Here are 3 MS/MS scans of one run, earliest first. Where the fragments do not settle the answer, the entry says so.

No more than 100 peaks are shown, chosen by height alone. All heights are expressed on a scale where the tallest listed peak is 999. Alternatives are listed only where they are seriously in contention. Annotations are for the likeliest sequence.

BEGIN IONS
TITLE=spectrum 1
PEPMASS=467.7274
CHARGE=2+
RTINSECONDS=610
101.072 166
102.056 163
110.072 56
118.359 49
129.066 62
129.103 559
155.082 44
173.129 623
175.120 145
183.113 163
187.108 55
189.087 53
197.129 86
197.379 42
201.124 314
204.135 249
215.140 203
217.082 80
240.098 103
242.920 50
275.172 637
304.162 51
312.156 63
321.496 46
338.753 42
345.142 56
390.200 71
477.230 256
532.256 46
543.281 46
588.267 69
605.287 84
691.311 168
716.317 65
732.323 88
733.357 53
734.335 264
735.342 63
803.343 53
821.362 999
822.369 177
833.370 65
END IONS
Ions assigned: -
Possible sequences: not identified
Measured neutral mass: 933.440 Da

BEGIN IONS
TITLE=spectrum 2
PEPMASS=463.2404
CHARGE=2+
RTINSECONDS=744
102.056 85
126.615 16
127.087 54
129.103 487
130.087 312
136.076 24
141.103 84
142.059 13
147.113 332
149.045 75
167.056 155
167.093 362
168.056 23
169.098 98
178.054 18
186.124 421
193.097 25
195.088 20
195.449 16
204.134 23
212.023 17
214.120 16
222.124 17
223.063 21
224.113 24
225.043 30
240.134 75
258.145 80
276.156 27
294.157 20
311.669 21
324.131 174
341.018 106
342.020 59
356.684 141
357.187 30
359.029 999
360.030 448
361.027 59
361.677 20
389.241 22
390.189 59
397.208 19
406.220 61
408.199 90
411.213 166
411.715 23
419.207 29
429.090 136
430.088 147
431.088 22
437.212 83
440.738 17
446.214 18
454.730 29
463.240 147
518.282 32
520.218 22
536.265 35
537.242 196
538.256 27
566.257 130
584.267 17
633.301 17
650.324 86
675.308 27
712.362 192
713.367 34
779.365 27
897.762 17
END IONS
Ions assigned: 102.056 is E immonium | 129.103 is y1-18 | 130.087 is y1-17 | 147.113 is y1 | 186.124 is a2 | 214.120 is b2 | 258.145 is y2-18 | 276.156 is y2 | 356.684 is y5^2 | 357.187 is y5^2 iso1 | 389.241 is y3 | 390.189 is b6^2 | 397.208 is y6-18^2 | 406.220 is y6^2 | 408.199 is b3 | 419.207 is int H[+57.0215]EL-18 | 437.212 is int H[+57.0215]EL | 454.730 is p-17^2 | 463.240 is p^2 | 518.282 is y4 | 520.218 is b4-17 | 537.242 is b4 | 566.257 is int H[+57.0215]ELE | 633.301 is b5-17 | 650.324 is b5 | 712.362 is y5 | 713.367 is y5 iso1 | 779.365 is b6
Possible sequences:
1. NVH[+57.0215]ELEK (0.90)
Formula: C39H64N12O14
Mass error: -0.3 ppm
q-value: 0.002
Measured neutral mass: 924.466 Da

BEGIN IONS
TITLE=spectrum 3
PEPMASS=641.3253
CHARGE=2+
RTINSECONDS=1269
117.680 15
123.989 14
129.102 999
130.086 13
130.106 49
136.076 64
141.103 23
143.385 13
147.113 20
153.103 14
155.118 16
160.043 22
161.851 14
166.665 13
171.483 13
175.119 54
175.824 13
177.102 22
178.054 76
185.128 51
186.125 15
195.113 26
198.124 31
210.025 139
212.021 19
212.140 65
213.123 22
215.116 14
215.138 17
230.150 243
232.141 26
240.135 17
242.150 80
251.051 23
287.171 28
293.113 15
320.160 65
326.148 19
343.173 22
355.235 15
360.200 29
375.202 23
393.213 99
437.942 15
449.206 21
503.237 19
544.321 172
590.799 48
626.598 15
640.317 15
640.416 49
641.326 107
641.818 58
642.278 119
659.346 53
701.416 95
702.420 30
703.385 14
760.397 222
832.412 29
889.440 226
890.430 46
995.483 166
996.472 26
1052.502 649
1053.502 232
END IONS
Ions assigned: -
Possible sequences: not identified
Measured neutral mass: 1280.636 Da

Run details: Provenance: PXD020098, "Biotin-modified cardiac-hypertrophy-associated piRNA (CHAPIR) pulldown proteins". The sample under study is from Mus musculus. The study asks how a cardiac-hypertrophy-associated piRNA (CHAPIR) regulates cardiomyocyte hypertrophy by identifying its protein partners. Cardiomyocytes were transfected with 3'-biotinylated CHAPIR or a negative control RNA, and streptavidin pull-downs were resolved by SDS-PAGE and the whole lanes analysed by LC-MS/MS. Only the CHAPIR pull-down run is deposited here. The sample: material: cardiomyocytes; treatment: biotinylated CHAPIR piRNA pull-down; time: 48 h after transfection; extract: streptavidin bead pull-down, whole gel lane. The peptides come from proteins digested with trypsin. Instrument | Q Exactive.